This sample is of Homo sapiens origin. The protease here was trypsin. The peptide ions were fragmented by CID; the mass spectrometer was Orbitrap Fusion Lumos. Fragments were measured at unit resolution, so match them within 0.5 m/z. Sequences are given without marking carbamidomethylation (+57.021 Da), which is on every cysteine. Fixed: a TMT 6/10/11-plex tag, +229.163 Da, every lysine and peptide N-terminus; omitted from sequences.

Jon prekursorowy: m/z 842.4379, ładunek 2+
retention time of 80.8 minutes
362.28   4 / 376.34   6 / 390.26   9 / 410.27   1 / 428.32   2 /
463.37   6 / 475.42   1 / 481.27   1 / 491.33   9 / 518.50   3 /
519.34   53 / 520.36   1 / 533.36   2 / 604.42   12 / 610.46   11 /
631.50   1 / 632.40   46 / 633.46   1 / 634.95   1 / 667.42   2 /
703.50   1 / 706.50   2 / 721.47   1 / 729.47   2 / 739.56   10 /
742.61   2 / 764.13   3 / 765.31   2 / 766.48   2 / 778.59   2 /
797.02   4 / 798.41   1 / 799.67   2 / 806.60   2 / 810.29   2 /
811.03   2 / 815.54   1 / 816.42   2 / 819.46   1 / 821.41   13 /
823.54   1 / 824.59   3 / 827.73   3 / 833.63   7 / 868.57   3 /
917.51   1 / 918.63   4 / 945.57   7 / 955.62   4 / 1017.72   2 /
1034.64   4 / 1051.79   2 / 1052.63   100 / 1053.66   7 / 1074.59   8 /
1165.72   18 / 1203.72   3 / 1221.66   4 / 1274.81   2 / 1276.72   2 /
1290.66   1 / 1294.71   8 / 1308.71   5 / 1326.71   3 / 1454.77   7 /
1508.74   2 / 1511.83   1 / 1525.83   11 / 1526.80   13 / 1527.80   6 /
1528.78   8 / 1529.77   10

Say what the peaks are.
362.28 a1, 376.34 y1, 390.26 b1, 463.37 y2, 491.33 a2, 519.34 b2, 520.36 b2 13C, 604.42 a3, 610.46 y3, 632.40 b3, 633.46 b3 13C, 729.47 b4, 739.56 y4, 816.42 b5, 833.63 precursor-18^2, 868.57 y5, 945.57 b6, 955.62 y6, 1034.64 y7-18, 1052.63 y7, 1053.66 y7 13C, 1074.59 b7, 1165.72 y8, 1203.72 b8-18, 1221.66 b8, 1276.72 y9-18, 1294.71 y9, 1308.71 b9

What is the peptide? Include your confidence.
  CEIPSEEFSK, very high

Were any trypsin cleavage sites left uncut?
Zero.

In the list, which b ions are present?
b1, b2, b3, b4, b5, b6, b7, b8 and b9.